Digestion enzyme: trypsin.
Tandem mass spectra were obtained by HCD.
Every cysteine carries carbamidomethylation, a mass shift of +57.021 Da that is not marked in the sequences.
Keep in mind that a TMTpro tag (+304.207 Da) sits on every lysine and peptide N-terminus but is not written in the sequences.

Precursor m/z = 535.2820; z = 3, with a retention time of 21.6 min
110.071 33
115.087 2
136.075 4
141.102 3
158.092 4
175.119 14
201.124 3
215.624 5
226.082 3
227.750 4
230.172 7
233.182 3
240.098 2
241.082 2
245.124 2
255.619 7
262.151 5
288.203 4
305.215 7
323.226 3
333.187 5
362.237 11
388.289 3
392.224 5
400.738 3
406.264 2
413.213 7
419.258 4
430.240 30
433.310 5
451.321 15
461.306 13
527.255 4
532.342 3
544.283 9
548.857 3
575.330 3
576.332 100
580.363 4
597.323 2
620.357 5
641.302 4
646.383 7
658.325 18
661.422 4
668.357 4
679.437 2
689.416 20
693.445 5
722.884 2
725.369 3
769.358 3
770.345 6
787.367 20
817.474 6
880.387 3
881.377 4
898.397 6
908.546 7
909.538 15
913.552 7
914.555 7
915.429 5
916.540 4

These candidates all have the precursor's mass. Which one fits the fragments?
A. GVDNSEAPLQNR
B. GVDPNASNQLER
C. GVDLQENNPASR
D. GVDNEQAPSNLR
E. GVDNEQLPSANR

C, sequence GVDLQENNPASR.

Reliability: 99%
Ions assigned: y1-NH3 at 158.092 | y1 at 175.119 | y4^2 at 215.624 | y2-NH3 at 245.124 | y2 at 262.151 | cleaved tag at 305.215 | y3 at 333.187 | b1 at 362.237 | y4-NH3 at 413.213 | y4 at 430.240 | a2 at 433.310 | b2 at 461.306 | y5-NH3 at 527.255 | y5 at 544.283 | b3 at 576.332 | y6-NH3 at 641.302 | y6 at 658.325 | a4 at 661.422 | b4 at 689.416 | y7-H2O at 769.358 | y7-NH3 at 770.345 | y7 at 787.367 | b5 at 817.474 | y8-NH3 at 898.397 | y8 at 915.429